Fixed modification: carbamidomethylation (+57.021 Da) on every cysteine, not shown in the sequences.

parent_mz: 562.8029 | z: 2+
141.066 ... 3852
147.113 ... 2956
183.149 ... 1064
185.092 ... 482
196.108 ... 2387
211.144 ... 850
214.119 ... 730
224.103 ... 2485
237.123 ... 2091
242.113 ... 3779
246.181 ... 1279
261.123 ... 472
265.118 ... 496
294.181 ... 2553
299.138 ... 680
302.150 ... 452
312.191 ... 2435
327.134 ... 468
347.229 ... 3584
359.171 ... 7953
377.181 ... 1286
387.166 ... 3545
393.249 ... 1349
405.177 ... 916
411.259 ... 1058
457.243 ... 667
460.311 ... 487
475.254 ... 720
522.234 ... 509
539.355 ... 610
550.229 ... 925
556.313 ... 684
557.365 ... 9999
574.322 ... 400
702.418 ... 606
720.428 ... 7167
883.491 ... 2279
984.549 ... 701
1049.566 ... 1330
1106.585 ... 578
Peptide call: [Delta:H(2)C(2)]-GGTYYPITVK (confidence 90%)
Mods: an acetaldehyde adduct on the N-terminus | Mass error: -0.1 ppm | Intensity explained: 77% | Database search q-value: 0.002 | Organism: Caenorhabditis elegans | Order not shown by the fragments: G1-G2
Ions assigned: 141.066 -> b2+; 147.113 -> y1+; 183.149 -> PI-CO internal; 211.144 -> PI internal; 214.119 -> a3+; 224.103 -> b3-H2O+; 237.123 -> TY-CO internal; 242.113 -> b3+; 246.181 -> y2+; 261.123 -> YP internal; 265.118 -> TY internal; 294.181 -> PIT-H2O internal; 299.138 -> YY-CO internal; 312.191 -> PIT internal; 327.134 -> YY internal; 347.229 -> y3+; 377.181 -> a4+; 387.166 -> b4-H2O+; 405.177 -> b4+; 411.259 -> PITV internal; 460.311 -> y4+; 475.254 -> YPIT internal; 539.355 -> y5-H2O+; 550.229 -> b5-H2O+; 557.365 -> y5+; 702.418 -> y6-H2O+; 720.428 -> y6+; 883.491 -> y7+

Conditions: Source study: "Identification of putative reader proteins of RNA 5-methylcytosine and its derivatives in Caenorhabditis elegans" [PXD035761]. Source species: Caenorhabditis elegans. Conditions of this sample: material: whole worm lysate, RNA bait pulldown; time: gravid adult; medium: NGM plates with E. coli HB101. The sample was digested using trypsin. The mass spectrometer used for acquisition was Q Exactive. Peaks come from MaxQuant's processed lists, in which most multiply charged fragments are given as 1+.